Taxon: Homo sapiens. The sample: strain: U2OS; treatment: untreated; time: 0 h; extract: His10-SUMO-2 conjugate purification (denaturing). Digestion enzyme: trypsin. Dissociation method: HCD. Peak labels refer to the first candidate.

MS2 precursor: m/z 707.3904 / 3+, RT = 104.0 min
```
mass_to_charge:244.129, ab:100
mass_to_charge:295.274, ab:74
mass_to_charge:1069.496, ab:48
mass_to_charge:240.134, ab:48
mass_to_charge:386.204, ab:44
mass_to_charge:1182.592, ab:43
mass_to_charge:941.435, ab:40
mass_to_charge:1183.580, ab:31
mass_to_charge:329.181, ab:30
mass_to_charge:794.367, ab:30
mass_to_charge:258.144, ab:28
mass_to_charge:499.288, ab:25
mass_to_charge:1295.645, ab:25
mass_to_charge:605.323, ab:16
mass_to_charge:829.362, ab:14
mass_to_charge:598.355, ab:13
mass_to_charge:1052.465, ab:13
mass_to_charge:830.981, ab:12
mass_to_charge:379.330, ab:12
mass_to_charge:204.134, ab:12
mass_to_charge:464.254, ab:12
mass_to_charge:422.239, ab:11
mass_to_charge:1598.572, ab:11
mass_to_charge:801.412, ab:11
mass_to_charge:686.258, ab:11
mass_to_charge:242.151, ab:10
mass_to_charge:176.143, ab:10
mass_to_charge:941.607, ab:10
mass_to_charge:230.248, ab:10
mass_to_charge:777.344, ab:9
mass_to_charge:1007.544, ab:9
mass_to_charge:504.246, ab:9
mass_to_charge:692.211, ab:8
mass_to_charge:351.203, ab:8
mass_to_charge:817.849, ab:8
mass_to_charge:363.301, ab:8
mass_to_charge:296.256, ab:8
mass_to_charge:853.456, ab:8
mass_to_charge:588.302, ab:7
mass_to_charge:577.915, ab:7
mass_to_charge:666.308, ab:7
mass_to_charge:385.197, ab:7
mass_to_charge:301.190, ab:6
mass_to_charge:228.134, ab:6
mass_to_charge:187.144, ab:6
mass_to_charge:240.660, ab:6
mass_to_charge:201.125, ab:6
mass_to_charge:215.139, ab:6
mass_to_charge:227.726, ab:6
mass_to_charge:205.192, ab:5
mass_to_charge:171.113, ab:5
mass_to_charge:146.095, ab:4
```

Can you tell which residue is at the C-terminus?
Lysine, K.

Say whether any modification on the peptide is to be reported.
Affirmative: carbamylation on the N-terminus.

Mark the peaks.
internal GL 171.113 | y2+ 204.134 | internal VQ 228.134 | b2-H2O+ 240.134 | internal QL 242.151 | b2+ 258.144 | a3+ 301.190 | b3+ 329.181 | y3+ 351.203 | b4+ 386.204 | y4+ 422.239 | b5+ 499.288 | b6+ 598.355 | y6+ 666.308 | y7-NH3+ 777.344 | y7+ 794.367 | y8+ 941.435 | y9-NH3+ 1052.465 | y9+ 1069.496

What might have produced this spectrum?
* (carb)-TLAGLVVQLLQFQEDAFGK (confidence 90%)